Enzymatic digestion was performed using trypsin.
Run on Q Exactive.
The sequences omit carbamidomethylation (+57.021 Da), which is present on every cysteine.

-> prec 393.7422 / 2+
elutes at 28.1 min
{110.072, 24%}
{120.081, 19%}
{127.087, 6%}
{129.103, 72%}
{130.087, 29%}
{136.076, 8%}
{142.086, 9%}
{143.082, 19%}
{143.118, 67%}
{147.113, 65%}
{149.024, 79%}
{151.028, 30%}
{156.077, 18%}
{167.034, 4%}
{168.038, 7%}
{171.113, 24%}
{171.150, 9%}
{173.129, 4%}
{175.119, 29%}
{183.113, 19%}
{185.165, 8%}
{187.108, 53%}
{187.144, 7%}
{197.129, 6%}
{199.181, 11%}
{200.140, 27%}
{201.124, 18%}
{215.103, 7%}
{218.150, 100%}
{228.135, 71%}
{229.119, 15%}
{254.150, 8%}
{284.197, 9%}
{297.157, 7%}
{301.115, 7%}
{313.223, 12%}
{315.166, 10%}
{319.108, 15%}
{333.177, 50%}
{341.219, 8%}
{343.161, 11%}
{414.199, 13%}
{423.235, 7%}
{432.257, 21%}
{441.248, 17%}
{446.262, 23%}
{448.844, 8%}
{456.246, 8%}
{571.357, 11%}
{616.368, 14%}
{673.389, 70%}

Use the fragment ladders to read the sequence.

The precursor ion at m/z 393.7422 carries charge 2+, so its neutral mass is 785.470 Da.

y series | from C-terminus | start H2O + H+ (19.018):
y1 147.113: +128.095 = K
y2 218.150: +71.037 = A
y3 333.177: +115.027 = D
y4 446.262: +113.085 = L/I
y6 616.368: +170.106 = possibly A + V, or G + L/I (order not shown)
y7 673.389: +57.021 = G
End of the y ladder to MH+: 113.09 = L/I

In the b series, reading runs from the N-terminus and begins at a proton (1.007):
b2 171.113: +170.106 = possibly A + V, or G + L/I (order not shown)
b3 228.135: +57.022 = G
b4 341.219: +113.084 = L/I

Calculated mass 785.465 Da; matched peptide IGGLLDAK. Note that the steps do not separate L from I.

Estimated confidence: confident
Identified fragments:
147.113	y1 +K
218.150	y2 +A
333.177	y3 +D
446.262	y4 +L
616.368	y6 +GL
673.389	y7 +G
171.113	b2 +IG
228.135	b3 +G
341.219	b4 +L
129.103	y1-H2O
130.087	y1-NH3
201.124	y2-NH3
315.166	y3-H2O
143.118	a2
200.140	a3
313.223	a4
229.119	int. LD
284.197	int. GLL